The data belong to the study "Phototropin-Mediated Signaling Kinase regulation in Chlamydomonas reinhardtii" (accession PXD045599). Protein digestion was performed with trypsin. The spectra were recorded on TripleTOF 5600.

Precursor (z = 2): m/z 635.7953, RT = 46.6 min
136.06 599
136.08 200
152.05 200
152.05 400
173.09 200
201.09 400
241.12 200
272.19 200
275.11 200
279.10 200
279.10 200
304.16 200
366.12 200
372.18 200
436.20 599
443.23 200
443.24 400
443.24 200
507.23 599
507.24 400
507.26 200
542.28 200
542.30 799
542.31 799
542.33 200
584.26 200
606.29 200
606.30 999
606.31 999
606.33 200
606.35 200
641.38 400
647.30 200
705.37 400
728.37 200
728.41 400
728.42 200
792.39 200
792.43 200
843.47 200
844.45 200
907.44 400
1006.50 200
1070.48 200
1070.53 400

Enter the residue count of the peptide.
The peptide has 11 residues.

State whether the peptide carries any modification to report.
Yes, it is modified: oxidation on M10.

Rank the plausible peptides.
AEYDSVVANM[+15.9949]R (99%)

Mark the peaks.
immonium Y at 136.08, b2 at 201.09, y3 at 436.20, y4 at 507.23, y5-CH4SO at 542.31, y5 at 606.30, y6 at 705.37, y7-CH4SO at 728.41, y7 at 792.39, y8 at 907.44, y9-CH4SO at 1006.50, y9 at 1070.48

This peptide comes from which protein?
sulfate adenylyltransferase (CHLRE_03g203850v5, A0A2K3DZ59), residues 136 to 146 (shared; other genes: 1).